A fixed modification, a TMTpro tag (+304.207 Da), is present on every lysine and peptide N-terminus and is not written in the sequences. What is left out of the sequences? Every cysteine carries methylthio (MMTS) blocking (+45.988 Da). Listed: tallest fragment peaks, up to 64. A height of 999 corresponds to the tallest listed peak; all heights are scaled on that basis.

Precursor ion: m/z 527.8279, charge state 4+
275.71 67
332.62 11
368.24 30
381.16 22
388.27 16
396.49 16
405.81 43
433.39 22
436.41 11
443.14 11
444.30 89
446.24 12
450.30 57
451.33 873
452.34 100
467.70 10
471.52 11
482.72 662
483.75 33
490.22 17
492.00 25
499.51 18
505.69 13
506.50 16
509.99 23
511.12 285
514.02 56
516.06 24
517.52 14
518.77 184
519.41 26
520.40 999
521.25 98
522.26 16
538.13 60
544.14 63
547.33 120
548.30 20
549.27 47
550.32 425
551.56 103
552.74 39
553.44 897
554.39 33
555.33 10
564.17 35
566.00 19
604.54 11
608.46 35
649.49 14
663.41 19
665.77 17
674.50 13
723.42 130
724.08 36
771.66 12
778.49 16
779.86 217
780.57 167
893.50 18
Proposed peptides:
  HKDIIDDLVK (98%)
Modifications: only the fixed ones; Elemental formula: C77[13C]21H165N17[15N]6O26; Error: +0.1 ppm; Intensity explained: 70%; Backbone bonds with an ion: 5 of 9; Source protein: Dystonin (DST, Q03001); Organism: Homo sapiens; Order not fixed by the main ion series: H1-I5
Marked peaks:
275.71 67 y2^2
332.62 11 ?
368.24 30 ?
381.16 22 ?
388.27 16 ?
396.49 16 ?
405.81 43 ?
433.39 22 y1-H2O
436.41 11 ?
443.14 11 ?
444.30 89 b6^3
446.24 12 ?
450.30 57 ?
451.33 873 y1
452.34 100 y1 isotope
467.70 10 ?
471.52 11 ?
482.72 662 b7^3
483.75 33 ?
490.22 17 ?
492.00 25 ?
499.51 18 ?
505.69 13 ?
506.50 16 ?
509.99 23 ?
511.12 285 ?
514.02 56 ?
516.06 24 ?
517.52 14 ?
518.77 184 ?
519.41 26 ?
520.40 999 b8^3
521.25 98 ?
522.26 16 ?
538.13 60 ?
544.14 63 ?
547.33 120 ?
548.30 20 ?
549.27 47 ?
550.32 425 y2
551.56 103 ?
552.74 39 ?
553.44 897 b9^3
554.39 33 ?
555.33 10 ?
564.17 35 ?
566.00 19 ?
604.54 11 ?
608.46 35 b5^2
649.49 14 ?
663.41 19 ?
665.77 17 ?
674.50 13 ?
723.42 130 b7^2
724.08 36 ?
771.66 12 ?
778.49 16 ?
779.86 217 b8^2
780.57 167 ?
893.50 18 ?

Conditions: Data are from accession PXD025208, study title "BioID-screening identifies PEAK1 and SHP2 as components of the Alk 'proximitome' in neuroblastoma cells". Organism: Homo sapiens. The sample: strain: neuroblastoma cell line expressing inducible ALK-BirA*; material: cells; extract: streptavidin pull-down of biotinylated proteins. The protease here was trypsin. Instrument: Orbitrap Fusion Lumos (fragmentation by CID). Fragments were measured at unit resolution, so match them within 0.5 m/z.